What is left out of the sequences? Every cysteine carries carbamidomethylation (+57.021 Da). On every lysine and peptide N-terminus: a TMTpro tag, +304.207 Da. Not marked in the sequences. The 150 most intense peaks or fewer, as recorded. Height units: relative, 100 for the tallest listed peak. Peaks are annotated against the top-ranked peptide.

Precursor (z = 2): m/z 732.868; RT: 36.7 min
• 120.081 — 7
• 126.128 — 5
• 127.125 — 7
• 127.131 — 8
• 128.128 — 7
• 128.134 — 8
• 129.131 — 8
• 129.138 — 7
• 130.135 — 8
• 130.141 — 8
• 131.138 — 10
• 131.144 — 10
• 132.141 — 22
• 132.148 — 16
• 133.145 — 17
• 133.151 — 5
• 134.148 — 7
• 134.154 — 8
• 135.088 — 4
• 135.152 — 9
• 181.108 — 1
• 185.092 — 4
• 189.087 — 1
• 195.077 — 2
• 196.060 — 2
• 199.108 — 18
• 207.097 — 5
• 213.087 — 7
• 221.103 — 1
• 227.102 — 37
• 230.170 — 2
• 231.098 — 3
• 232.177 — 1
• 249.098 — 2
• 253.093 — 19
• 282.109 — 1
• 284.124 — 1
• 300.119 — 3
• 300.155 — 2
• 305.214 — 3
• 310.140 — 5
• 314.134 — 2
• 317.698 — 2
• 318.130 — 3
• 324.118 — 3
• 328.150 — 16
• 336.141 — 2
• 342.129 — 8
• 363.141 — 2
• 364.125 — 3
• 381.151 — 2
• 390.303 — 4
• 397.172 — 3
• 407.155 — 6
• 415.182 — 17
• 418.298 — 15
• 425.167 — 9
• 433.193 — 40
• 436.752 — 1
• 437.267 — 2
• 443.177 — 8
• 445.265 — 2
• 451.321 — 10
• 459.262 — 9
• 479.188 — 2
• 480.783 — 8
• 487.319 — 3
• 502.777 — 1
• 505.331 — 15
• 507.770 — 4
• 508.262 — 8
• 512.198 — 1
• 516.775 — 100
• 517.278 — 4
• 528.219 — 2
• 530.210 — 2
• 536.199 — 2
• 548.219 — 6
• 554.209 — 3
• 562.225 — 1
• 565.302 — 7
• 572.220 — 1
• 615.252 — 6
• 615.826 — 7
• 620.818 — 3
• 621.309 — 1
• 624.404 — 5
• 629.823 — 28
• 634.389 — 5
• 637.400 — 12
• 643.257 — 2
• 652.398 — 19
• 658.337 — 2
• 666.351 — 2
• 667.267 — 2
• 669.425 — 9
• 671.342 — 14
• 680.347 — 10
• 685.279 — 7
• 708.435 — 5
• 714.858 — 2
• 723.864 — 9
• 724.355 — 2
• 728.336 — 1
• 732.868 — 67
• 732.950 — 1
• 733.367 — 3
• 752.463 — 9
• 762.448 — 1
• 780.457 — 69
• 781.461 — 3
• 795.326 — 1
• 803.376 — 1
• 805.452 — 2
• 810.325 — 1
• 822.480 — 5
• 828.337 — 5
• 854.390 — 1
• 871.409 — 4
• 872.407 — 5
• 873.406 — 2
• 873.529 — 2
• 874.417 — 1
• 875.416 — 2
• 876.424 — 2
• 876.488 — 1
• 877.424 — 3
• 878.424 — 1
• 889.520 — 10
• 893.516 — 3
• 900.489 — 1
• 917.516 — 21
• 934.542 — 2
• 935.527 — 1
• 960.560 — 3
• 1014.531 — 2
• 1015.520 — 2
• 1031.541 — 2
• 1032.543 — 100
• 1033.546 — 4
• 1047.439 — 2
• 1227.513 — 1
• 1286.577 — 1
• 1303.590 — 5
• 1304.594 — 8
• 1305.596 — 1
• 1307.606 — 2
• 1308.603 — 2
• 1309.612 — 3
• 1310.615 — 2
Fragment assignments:
207.097 y2
336.141 y3
433.193 y4
548.219 y5
685.279 y6
1047.439 y9
418.298 b1
505.331 b2
652.398 b3
780.457 b4
917.516 b5
459.262 b5++
1032.543 b6
516.775 b6++
565.302 b7++
629.823 b8++
680.347 b9++
189.087 y2-H2O
318.130 y3-H2O
415.182 y4-H2O
530.210 y5-H2O
667.267 y6-H2O
795.326 y7-H2O
487.319 b2-H2O
634.389 b3-H2O
762.448 b4-H2O
900.489 b5-NH3
1014.531 b6-H2O
1015.520 b6-NH3
507.770 b6-H2O++
508.262 b6-NH3++
620.818 b8-H2O++
621.309 b8-NH3++
671.342 b9-H2O++
390.303 a1
624.404 a3
752.463 a4
889.520 a5
723.864 prec-H2O++
724.355 prec-NH3++
732.868 prec++
185.092 internal-DP-CO
199.108 internal-PE-CO
213.087 internal-DP
227.102 internal-PE
231.098 internal-ET
253.093 internal-HD
310.140 internal-PET-H2O
324.118 internal-DPE-H2O
328.150 internal-PET
342.129 internal-DPE
381.151 internal-QHD
443.177 internal-DPET
479.188 internal-HDPE
528.219 internal-FQHD
120.081 F immonium
305.214 whole tag
126.128 reporter
127.125 reporter
127.131 reporter
128.128 reporter
128.134 reporter
129.131 reporter
129.138 reporter
130.135 reporter
130.141 reporter
131.138 reporter
131.144 reporter
132.141 reporter
132.148 reporter
133.145 reporter
133.151 reporter
134.148 reporter
134.154 reporter
135.152 reporter
517.278 b6++ M+1
733.367 prec++ M+1
781.461 b4 M+1
1033.546 b6 M+1
Interpretation: LSFQHDPETS
Assignment confidence: very high
Also possible: none
PTMs: only the fixed ones; Molecular formula: C58[13C]7H98N14[15N]2O22; Theoretical neutral mass: 1463.7217 Da; Matched intensity: 83%; Source protein: Neutral alpha-glucosidase AB (Ganab, Q8BHN3); Organism: Mus musculus; Peptide ends: one end was not made by the enzyme; Order taken from the database: none

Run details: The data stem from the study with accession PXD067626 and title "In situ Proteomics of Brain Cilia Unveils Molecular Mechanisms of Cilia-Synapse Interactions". The biological material was derived from Mus musculus. Sample conditions: extract: streptavidin-enriched biotinylated proteins; fraction: fraction 4. Cleavage enzyme: trypsin. Peptide fragmentation: HCD.